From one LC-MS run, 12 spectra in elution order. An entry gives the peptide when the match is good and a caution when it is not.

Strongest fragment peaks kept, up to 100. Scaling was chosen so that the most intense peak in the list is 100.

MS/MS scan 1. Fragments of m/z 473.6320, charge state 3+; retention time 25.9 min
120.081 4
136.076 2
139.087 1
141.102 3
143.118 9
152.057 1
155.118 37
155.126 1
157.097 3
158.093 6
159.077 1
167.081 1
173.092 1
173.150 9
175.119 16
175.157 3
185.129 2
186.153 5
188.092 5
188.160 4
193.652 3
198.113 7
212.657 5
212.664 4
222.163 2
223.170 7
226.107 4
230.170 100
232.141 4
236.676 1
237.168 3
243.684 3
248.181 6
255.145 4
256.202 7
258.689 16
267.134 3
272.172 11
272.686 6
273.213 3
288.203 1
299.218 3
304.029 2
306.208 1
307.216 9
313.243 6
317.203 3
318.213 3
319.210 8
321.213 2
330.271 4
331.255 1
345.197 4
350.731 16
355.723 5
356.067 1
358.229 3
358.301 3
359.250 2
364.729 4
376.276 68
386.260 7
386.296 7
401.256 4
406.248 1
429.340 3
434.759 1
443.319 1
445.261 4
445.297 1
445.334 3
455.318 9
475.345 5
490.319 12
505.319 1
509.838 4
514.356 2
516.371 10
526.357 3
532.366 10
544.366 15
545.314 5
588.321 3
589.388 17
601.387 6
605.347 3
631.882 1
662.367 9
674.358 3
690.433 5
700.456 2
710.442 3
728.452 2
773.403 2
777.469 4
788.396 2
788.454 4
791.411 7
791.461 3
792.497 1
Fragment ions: nothing assigned
Putative peptide: unassigned

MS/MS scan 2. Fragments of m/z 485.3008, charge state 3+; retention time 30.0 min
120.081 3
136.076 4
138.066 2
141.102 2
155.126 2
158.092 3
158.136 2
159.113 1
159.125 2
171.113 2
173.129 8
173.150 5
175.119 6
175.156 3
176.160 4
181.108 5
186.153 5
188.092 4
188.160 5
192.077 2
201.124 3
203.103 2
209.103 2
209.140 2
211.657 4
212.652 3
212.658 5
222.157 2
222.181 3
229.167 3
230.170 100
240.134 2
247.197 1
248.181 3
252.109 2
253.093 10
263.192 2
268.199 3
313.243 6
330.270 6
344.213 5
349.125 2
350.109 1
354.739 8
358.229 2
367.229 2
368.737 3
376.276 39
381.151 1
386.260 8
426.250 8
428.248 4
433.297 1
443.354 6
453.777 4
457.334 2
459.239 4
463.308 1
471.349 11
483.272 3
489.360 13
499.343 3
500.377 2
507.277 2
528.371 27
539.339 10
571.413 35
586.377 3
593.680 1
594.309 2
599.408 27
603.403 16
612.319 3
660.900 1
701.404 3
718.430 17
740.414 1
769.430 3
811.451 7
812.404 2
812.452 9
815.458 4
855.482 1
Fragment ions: 376.28 y1+, 489.36 y2+, 603.40 y3+, 718.43 y4+, 855.48 y5+, 428.25 y5++, 471.35 b2+, 528.37 b3+, 599.41 b4+, 368.74 b5++, 426.25 b6++, 483.27 b7++, 586.38 y3-NH3+, 701.40 y4-NH3+, 330.27 a1+, 443.35 a2+, 500.38 a3+, 571.41 a4+, 381.15 int GAHD, 230.17 cleaved tag
Putative peptide: K(+229.16)LGAHDNLK(+229.16) - likely; alternatively (+229.16)-KLGAHDNLK(+229.16) - unlikely
The fragments leave the site open.

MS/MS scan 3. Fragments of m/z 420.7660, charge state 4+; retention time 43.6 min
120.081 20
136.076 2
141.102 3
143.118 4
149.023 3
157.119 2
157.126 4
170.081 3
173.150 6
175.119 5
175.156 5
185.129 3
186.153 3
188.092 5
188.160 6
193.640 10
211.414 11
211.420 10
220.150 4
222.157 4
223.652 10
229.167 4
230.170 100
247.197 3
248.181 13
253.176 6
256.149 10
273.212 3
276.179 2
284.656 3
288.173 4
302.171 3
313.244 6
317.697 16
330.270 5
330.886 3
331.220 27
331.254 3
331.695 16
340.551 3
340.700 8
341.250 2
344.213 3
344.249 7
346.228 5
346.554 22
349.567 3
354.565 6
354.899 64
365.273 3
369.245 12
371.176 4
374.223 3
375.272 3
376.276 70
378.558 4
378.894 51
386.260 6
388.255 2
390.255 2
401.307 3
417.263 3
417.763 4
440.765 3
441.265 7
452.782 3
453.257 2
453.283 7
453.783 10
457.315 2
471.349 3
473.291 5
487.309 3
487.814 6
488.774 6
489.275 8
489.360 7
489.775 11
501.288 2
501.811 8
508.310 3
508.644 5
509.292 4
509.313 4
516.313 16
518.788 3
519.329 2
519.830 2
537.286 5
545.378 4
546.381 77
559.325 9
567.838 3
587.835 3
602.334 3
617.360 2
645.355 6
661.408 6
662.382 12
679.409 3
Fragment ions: 376.28 y1+, 489.36 y2+, 546.38 y3+, 661.41 y4+, 193.64 b1++, 662.38 b3+, 331.70 b3++, 340.55 b4+++, 567.84 b5++, 378.89 b5+++, 471.35 y2-H2O+, 516.31 b2-NH3+, 645.36 b3-NH3+, 501.81 b4-NH3++, 559.33 b5-NH3++, 587.84 b6-NH3++, 602.33 int EK(+229.16)N(+0.98), 120.08 imm F, 230.17 cleaved tag
Putative peptide: (+229.16)-RFEK(+229.16)N(+0.98)GIK(+229.16) - probable

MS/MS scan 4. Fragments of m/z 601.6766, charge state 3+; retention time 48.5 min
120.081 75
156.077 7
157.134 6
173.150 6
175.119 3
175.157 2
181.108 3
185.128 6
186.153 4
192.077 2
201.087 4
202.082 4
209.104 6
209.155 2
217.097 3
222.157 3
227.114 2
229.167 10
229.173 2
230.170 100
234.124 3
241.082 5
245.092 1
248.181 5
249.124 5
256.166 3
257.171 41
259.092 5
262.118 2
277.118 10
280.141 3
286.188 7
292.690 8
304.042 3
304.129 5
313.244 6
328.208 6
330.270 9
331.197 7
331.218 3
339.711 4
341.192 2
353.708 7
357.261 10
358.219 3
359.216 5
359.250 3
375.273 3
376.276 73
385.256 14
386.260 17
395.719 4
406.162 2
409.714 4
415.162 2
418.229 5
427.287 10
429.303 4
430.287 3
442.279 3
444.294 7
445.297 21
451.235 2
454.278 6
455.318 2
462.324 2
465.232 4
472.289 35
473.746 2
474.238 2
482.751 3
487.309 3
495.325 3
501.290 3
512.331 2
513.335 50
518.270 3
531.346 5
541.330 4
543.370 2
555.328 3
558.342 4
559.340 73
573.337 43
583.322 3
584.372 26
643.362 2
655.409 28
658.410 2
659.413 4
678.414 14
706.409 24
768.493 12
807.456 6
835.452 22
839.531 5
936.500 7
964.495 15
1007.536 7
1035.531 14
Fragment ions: 376.28 y1+, 513.34 y2+, 257.17 y2++, 584.37 y3+, 292.69 y3++, 655.41 y4+, 328.21 y4++, 768.49 y5+, 839.53 y6+, 445.30 b2+, 559.34 b3+, 706.41 b4+, 353.71 b4++, 835.45 b5+, 418.23 b5++, 964.50 b6+, 482.75 b6++, 1035.53 b7+, 518.27 b7++, 359.25 y1-NH3+, 495.33 y2-H2O+, 427.29 b2-H2O+, 541.33 b3-H2O+, 409.71 b5-NH3++, 473.75 b6-H2O++, 474.24 b6-NH3++, 330.27 a1+, 531.35 a3+, 678.41 a4+, 807.46 a5+, 936.50 a6+, 1007.54 a7+, 157.13 int AL-CO, 181.11 int AH-CO, 185.13 int AL, 201.09 int EA, 202.08 int SN, 209.10 int AH, 234.12 int NF-CO, 241.08 int EE-H2O, 249.12 int FE-CO, 256.17 int ALA, 259.09 int EE, 262.12 int NF, 277.12 int FE, 280.14 int AAH, 406.16 int FEE, 120.08 imm F, 230.17 cleaved tag
Putative peptide: K(+229.16)SNFEEALAAHK(+229.16) - confident

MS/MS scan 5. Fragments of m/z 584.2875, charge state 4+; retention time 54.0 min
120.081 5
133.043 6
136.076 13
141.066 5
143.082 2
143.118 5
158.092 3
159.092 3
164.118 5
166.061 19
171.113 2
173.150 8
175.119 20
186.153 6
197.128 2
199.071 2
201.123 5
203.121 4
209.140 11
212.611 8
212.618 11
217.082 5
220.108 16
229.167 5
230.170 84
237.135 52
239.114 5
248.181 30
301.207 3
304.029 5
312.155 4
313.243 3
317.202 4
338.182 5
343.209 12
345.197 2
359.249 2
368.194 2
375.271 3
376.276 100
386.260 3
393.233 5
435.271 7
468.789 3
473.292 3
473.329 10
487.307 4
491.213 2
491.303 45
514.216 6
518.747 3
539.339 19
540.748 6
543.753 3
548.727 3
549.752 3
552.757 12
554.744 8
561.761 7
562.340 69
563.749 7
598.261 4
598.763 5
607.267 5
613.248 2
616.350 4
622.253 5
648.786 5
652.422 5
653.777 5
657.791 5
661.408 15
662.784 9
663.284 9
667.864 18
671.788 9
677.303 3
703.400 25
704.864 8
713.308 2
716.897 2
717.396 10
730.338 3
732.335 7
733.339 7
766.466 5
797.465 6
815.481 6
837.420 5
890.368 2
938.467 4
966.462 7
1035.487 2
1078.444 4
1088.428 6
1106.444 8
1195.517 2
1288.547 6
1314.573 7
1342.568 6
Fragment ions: 376.28 y1+, 491.30 y2+, 562.34 y3+, 661.41 y4+, 237.14 b2+, 338.18 b3+, 837.42 b7+, 966.46 b8+, 563.75 b9++, 607.27 b10++, 1342.57 b11+, 671.79 b11++, 359.25 y1-NH3+, 473.29 y2-H2O+, 554.74 b9-H2O++, 1195.52 b10-H2O+, 598.26 b10-H2O++, 662.78 b11-H2O++, 209.14 a2+, 938.47 a8+, 1314.57 a11+, 133.04 imm C(cam), 230.17 cleaved tag, 598.76 b10-H2O++ isotope, 663.28 b11-H2O++ isotope
Putative peptide: VHTVRDEEC(+57.02)SELSMVADK(+229.16) - confident

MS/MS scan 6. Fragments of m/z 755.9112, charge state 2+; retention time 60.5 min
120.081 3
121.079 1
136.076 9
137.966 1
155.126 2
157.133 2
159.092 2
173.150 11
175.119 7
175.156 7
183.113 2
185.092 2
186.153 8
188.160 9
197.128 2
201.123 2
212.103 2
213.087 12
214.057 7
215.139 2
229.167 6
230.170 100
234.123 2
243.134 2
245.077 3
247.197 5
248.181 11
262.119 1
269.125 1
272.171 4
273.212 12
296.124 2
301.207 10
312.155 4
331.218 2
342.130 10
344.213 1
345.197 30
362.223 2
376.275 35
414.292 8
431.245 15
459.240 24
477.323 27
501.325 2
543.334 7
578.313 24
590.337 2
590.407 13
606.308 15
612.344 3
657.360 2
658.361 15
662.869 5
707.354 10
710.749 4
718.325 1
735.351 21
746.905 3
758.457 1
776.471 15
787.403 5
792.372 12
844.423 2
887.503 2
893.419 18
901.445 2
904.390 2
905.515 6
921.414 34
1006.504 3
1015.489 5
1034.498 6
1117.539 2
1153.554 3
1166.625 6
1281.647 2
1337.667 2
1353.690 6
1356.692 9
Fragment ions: 376.28 y1+, 477.32 y2+, 590.41 y3+, 776.47 y5+, 905.52 y6+, 1166.63 y8+, 345.20 b1+, 459.24 b2+, 606.31 b3+, 735.35 b4+, 792.37 b5+, 921.41 b6+, 1034.50 b7+, 758.46 y5-H2O+, 887.50 y6-H2O+, 718.33 b4-NH3+, 904.39 b6-NH3+, 1117.54 b8-H2O+, 431.25 a2+, 578.31 a3+, 707.35 a4+, 893.42 a6+, 1006.50 a7+, 746.91 parent-H2O++, 197.13 int IT-H2O, 215.14 int IT, 234.12 int NF-CO, 243.13 int EI, 262.12 int NF, 120.08 imm F, 230.17 cleaved tag
Putative peptide: (+229.16)-N(+0.98)NFEGEITK(+229.16) - confident

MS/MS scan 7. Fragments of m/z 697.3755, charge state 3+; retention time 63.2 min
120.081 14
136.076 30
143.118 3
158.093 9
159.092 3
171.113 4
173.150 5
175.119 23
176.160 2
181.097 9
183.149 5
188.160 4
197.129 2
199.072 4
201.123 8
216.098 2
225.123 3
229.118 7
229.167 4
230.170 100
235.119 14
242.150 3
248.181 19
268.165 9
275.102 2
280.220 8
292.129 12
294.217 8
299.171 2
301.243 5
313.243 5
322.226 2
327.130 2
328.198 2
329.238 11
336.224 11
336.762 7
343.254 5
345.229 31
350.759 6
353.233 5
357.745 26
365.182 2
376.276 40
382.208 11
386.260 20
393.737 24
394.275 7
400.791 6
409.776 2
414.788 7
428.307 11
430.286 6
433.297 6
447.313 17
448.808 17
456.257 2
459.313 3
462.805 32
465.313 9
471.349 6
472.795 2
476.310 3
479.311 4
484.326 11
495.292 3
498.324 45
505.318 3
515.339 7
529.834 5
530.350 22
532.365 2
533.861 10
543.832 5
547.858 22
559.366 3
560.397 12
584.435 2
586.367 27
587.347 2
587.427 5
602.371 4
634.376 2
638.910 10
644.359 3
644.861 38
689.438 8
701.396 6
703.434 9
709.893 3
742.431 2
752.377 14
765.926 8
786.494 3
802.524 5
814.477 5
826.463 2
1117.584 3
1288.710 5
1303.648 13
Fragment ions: 175.12 y1+, 586.37 y5+, 701.40 y6+, 814.48 y7+, 1117.58 y10+, 1303.65 y12+, 329.24 b1+, 428.31 b2+, 515.34 b3+, 336.22 b4++, 393.74 b5++, 752.38 b12++, 158.09 y1-NH3+, 328.20 y3-NH3+, 456.26 y4-NH3+, 826.46 b6-NH3+, 301.24 a1+, 299.17 int LQG, 230.17 cleaved tag
Putative peptide: (+229.16)-VVSRN(+0.98)GESSELDLQGIR via the M+1 peak - probable

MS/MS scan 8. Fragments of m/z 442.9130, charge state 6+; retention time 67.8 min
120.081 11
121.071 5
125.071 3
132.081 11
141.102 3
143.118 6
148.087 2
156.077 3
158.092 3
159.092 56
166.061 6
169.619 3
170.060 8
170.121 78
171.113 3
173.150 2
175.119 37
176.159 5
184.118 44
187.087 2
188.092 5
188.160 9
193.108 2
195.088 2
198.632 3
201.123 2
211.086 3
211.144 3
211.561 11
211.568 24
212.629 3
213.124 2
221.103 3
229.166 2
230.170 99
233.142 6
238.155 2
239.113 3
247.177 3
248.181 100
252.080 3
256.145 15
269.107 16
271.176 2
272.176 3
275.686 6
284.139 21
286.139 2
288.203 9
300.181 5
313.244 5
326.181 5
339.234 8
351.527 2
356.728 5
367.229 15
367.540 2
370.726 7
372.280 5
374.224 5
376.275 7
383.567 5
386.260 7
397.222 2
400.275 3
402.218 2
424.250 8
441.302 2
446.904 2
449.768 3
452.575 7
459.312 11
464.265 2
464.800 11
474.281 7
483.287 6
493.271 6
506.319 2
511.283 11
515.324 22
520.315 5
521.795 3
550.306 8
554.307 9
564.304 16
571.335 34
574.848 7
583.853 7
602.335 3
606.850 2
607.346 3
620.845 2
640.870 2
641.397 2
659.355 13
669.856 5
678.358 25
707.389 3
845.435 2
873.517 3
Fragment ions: nothing assigned
Putative peptide: no peptide assigned

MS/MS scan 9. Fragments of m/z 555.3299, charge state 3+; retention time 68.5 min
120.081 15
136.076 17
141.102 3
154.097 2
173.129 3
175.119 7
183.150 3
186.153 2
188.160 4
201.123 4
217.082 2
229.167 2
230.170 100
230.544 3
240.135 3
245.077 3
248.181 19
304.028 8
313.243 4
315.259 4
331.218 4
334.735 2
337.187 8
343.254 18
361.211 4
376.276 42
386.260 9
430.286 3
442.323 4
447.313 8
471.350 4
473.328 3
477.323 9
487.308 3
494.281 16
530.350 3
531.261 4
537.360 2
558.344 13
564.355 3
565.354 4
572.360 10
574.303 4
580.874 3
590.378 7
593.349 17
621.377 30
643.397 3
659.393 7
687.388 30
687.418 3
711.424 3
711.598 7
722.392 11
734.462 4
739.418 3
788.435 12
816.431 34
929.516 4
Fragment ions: 376.28 y1+, 477.32 y2+, 564.36 y3+, 621.38 y4+, 734.46 y5+, 343.25 b1+, 430.29 b2+, 558.34 b3+, 687.39 b4+, 816.43 b5+, 929.52 b6+, 315.26 a1+, 530.35 a3+, 659.39 a4+, 788.44 a5+, 230.17 cleaved tag, 565.35 y3+ isotope
Putative peptide: (+229.16)-LSQEEILGSTK(+229.16) via the M+1 peak - confident

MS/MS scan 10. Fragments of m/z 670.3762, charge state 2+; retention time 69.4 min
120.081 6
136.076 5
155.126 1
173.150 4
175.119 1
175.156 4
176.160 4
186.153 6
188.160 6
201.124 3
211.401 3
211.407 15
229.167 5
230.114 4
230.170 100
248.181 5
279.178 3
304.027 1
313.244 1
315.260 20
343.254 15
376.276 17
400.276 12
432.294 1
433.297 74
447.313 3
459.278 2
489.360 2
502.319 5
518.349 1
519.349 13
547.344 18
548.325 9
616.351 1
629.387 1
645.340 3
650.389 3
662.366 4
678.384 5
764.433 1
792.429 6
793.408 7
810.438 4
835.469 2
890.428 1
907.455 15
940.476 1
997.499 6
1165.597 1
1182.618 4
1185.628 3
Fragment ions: 376.28 y1+, 433.30 y2+, 548.33 y3+, 662.37 y4+, 793.41 y5+, 940.48 y6+, 997.50 y7+, 343.25 b1+, 400.28 b2+, 547.34 b3+, 678.38 b4+, 792.43 b5+, 907.46 b6+, 645.34 y4-NH3+, 890.43 b6-NH3+, 315.26 a1+, 519.35 a3+, 650.39 a4+, 764.43 a5+, 120.08 imm F, 230.17 cleaved tag
Putative peptide: (+229.16)-IGFMNN(+0.98)GK(+229.16) - confident

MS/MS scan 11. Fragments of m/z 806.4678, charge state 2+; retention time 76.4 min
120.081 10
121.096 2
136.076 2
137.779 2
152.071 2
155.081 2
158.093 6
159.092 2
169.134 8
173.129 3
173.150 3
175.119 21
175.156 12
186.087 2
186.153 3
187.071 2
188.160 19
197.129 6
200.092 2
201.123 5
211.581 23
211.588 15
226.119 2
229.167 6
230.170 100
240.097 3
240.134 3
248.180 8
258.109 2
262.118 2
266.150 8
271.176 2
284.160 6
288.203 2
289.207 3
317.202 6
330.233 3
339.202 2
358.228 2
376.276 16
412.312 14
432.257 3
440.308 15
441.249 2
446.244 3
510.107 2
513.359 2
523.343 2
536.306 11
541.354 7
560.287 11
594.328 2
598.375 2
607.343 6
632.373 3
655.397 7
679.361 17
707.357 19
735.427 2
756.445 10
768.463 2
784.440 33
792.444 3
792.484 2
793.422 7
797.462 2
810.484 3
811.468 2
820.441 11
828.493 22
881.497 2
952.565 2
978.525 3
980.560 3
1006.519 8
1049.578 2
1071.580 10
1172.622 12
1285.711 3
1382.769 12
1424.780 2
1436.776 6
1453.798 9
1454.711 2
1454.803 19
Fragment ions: 175.12 y1+, 288.20 y2+, 432.26 y4+, 632.37 y6+, 828.49 y8+, 1071.58 y11+, 1172.62 y12+, 1285.71 y13+, 440.31 b2+, 541.35 b3+, 598.38 b4+, 655.40 b5+, 784.44 b6+, 881.50 b7+, 980.56 b8+, 158.09 y1-NH3+, 271.18 y2-NH3+, 810.48 y8-H2O+, 811.47 y8-NH3+, 523.34 b3-H2O+, 1049.58 b9-H2O+, 412.31 a2+, 513.36 a3+, 756.45 a6+, 952.57 a8+, 797.46 parent-H2O++, 266.15 int PVS-H2O, 284.16 int PVS, 230.17 cleaved tag
Putative peptide: (+229.16)-PLTGGEPVSLGSLR - confident

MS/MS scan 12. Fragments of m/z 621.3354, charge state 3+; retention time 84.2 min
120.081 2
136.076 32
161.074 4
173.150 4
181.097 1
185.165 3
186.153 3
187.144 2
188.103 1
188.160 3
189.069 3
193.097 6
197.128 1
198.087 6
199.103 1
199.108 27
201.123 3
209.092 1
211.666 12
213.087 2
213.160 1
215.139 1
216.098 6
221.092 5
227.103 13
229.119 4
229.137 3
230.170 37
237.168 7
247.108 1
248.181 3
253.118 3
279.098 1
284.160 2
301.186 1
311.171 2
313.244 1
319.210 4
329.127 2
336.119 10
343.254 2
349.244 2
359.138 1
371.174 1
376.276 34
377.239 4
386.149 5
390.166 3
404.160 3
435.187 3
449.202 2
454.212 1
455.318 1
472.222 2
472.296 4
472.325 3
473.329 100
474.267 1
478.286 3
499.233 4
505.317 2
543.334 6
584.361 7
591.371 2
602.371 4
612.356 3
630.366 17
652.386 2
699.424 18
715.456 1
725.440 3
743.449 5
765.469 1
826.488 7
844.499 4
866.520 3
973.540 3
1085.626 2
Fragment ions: 376.28 y1+, 473.33 y2+, 237.17 y2++, 602.37 y3+, 699.42 y4+, 189.07 b2+, 404.16 b4+, 455.32 y2-H2O+, 584.36 y3-H2O+, 386.15 b4-H2O+, 499.23 b5-H2O+, 161.07 a2+, 185.17 int LV-CO, 187.14 int TL-CO, 188.10 int NT-CO, 193.10 int GY-CO, 197.13 int VP, 198.09 int NT-H2O, 199.11 int PE-CO, 201.12 int DL-CO, 209.09 int PE-H2O, 213.16 int LV, 215.14 int TL, 216.10 int NT, 221.09 int GY, 227.10 int PE, 229.12 int DL, 279.10 int YD, 336.12 int GYD, 435.19 int VGYD, 449.20 int GYDL, 136.08 imm Y, 230.17 cleaved tag
Putative peptide: GMNTLVGYDLVPEPK(+229.16) - probable

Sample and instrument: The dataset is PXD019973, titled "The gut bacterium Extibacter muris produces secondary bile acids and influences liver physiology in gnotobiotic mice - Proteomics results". The sample was obtained from Mus musculus. Digestion: trypsin. Instrument: Q Exactive HF.